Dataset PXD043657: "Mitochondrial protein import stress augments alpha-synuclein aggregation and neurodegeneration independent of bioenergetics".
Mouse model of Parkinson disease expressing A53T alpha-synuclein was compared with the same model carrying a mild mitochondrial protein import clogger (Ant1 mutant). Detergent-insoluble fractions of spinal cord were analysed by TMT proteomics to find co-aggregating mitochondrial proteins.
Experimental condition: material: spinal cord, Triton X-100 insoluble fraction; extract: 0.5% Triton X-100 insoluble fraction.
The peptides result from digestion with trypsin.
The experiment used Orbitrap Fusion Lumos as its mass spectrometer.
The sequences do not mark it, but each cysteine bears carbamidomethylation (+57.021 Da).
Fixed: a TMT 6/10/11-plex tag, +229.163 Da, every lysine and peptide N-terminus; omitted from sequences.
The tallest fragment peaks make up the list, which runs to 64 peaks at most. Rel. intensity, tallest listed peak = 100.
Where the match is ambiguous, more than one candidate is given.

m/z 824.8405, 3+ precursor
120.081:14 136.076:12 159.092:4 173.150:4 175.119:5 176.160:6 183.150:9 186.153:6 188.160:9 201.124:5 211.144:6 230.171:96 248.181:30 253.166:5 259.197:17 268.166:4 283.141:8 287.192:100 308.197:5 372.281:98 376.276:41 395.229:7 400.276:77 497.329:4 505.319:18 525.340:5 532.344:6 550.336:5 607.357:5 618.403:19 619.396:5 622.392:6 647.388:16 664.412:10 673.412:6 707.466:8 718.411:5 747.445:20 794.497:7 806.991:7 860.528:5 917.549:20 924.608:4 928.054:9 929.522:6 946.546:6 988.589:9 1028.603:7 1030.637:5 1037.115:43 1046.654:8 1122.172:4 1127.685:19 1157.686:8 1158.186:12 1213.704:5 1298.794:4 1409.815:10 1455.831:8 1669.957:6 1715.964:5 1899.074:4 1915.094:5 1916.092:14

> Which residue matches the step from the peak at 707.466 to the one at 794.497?
The distance between the peaks is 87.031, which fits the residue mass of serine (S), 87.032.

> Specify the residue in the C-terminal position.
K, that is, lysine.

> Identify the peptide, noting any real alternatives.
GIPPLSLRPANPLGIEIEK (99%)

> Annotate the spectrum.
y1 = 376.276 | y2 = 505.319 | y2++ = 253.166 | y3 = 618.403 | y4 = 747.445 | y5 = 860.528 | y6 = 917.549 | y7 = 1030.637 | y8 = 1127.685 | y11 = 1409.815 | y16++ = 988.589 | y17++ = 1037.115 | b1 = 287.192 | b2 = 400.276 | b3 = 497.329 | b5 = 707.466 | b6 = 794.497 | b8++ = 532.344 | b11++ = 673.412 | b14++ = 806.991 | b16++ = 928.054 | y17-NH3++ = 1028.603 | b8-NH3 = 1046.654 | b11-H2O++ = 664.412 | a1 = 259.197 | a2 = 372.281 | IP-CO internal = 183.150 | LS internal = 201.124 | IP internal = 211.144 | PLG internal = 268.166 | PAN internal = 283.141 | IPP internal = 308.197 | PPLS internal = 395.229 | intact tag = 230.171